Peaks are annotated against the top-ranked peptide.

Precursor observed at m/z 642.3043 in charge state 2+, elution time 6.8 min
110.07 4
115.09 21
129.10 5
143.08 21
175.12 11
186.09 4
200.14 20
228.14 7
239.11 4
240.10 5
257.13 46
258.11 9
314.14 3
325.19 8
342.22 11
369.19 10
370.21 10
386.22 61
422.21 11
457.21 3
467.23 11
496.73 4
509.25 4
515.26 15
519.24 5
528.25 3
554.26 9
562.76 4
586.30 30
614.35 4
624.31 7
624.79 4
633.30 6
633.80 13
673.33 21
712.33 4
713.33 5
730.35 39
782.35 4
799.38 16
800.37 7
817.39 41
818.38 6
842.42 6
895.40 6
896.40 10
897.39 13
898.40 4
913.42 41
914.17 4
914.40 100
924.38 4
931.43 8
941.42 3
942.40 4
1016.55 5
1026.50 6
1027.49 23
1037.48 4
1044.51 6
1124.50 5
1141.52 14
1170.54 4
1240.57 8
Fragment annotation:
175.12	y1 +R
386.22	y3 +PN
515.26	y4 +E
586.30	y5 +A
673.33	y6 +S
730.35	y7 +G
817.39	y8 +S
914.40	y9 +N(-nh3)
1027.49	y10 +I
1141.52	y11 +N
143.08	b2 +AA
257.13	b3 +N
370.21	b4 +I
467.23	b5 +N(-nh3)
554.26	b6 +S
898.40	b10
369.19	y3-17
712.33	y7-18
713.33	y7-17
799.38	y8-18
800.37	y8-17
896.40	y9-18
897.39	y9-17
1124.50	y11-17
562.76	y11-17^2
239.11	b3-18
240.10	b3-17
115.09	a2
342.22	a4
633.30	parent-18^2
633.80	parent-17^2
186.09	int AN
200.14	int NI-28
228.14	int NI
Possible peptides:
1) AANIN(-nh3)SGSAEPNR, probability 0.75
Observed mass: 1282.594 Da

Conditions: The sample was sourced from Acididesulfobacillus acetoxydans. Sample details: strain: DSM 29876; material: cells; medium: anoxic basal medium with glycerol and yeast extract; time: mid-exponential phase; treatment: sulfate as electron acceptor (20 mM sulfate). Proteolysis: trypsin. MS instrument: Orbitrap Exploris 480 | fragmentation: HCD.